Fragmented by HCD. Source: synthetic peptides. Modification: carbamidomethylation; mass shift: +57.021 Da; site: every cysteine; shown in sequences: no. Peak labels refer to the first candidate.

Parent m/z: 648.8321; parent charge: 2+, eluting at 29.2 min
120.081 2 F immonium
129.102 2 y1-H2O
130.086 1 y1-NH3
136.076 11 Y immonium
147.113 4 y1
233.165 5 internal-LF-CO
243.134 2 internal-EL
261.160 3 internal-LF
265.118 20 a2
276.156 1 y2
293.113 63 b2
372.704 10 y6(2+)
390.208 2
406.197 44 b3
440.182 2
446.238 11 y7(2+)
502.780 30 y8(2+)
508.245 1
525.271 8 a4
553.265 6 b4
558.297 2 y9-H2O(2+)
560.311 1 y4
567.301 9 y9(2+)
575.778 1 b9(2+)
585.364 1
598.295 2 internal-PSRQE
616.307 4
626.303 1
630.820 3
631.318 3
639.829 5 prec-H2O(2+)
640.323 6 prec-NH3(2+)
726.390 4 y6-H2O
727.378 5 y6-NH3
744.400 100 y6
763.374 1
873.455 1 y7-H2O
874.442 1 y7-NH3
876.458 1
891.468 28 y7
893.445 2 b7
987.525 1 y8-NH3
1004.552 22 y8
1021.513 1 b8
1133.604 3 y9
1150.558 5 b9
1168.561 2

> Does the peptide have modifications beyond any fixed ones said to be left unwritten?
No modification to report.

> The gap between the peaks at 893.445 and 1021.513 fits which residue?
The gap equals 128.068 and corresponds to glutamine (Q), which has a residue mass of 128.059.

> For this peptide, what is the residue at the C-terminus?
K = lysine.

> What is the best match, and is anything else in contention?
  YELFPSRQEK - 99%